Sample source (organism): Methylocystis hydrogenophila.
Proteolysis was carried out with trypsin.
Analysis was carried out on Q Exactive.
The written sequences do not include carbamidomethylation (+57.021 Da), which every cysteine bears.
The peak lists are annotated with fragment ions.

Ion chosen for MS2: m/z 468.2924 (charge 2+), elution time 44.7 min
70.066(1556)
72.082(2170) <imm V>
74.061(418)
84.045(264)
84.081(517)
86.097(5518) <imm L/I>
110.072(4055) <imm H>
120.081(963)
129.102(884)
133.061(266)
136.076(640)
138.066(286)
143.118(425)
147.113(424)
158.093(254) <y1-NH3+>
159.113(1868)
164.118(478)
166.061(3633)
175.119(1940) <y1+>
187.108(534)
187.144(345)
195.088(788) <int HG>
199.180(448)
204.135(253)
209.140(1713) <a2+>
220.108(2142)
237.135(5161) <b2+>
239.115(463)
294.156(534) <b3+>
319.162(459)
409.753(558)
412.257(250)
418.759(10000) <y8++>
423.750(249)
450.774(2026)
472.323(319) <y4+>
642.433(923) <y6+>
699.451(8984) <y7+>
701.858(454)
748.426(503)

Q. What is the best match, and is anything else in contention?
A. VHGGLLAIR
Confidence: 99%

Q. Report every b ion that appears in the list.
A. b2 and b3.